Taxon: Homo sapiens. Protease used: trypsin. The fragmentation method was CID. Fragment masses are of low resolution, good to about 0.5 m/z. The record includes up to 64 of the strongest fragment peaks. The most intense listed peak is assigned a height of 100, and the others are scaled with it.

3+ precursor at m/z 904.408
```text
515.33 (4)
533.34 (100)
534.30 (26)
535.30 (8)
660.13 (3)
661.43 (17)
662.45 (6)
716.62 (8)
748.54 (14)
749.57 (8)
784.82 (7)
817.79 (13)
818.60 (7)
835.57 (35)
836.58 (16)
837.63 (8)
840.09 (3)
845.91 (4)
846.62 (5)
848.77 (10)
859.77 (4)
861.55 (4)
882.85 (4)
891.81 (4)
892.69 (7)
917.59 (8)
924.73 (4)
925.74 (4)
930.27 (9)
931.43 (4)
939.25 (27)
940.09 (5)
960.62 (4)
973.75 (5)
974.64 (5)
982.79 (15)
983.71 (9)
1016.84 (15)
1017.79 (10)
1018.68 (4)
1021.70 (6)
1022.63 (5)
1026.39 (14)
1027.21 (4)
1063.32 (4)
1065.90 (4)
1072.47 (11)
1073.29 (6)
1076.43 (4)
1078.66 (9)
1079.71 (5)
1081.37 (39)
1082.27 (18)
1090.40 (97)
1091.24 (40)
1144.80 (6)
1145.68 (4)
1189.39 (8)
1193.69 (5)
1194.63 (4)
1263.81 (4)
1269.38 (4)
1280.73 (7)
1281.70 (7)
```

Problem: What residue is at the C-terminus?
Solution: Arginine, i.e. R.

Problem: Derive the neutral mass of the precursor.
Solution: Subtract 1.00728 from the m/z and multiply the result by 3: 2710.202 Da.

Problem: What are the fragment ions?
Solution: 533.34: y4; 661.43: y5 +Q; 748.54: y6 +S; 835.57: y7 +S; 1021.70: y8 +W; 1078.66: y9 +G; 1193.69: y10 +D; 1280.73: y11 +S; 848.77: y14 2+ +QC(+71.04)L; 917.59: b9; 1144.80: b11 +VQ; 660.13: b12 2+ +C(+71.04); 716.62: b13 2+ +L; 817.79: b15 2+ +SD; 939.25: b17 2+ +GW; 982.79: b18 2+ +S; 1026.39: b19 2+ +S; 1090.40: b20 2+ +Q; 1269.38: b23 2+ +PTC(+57.02); 930.27: b17-H2O 2+; 1081.37: b20-H2O 2+; 1189.39: b22 2+ or y20-H2O 2+; 534.30: y4 M+1; 662.45: y5 M+1; 749.57: y6 M+1; 836.58: y7 M+1; 1022.63: y8 M+1; 1079.71: y9 M+1; 1145.68: b11 M+1; 1194.63: y10 M+1

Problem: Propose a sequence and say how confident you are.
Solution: TTGGKDEEVVQC(+71.04)LSDGWSSQPTC(+57.02)R (very likely)

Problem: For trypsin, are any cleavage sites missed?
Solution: The peptide has 1, after K5.

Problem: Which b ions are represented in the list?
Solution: b9, b11, b12, b13, b15, b17, b18, b19, b20 and b23.

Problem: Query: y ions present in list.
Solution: y4, y5, y6, y7, y8, y9, y10, y11 and y14.

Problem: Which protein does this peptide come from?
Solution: Coagulation factor XIII B chain (F13B, P05160), residues 124 to 147.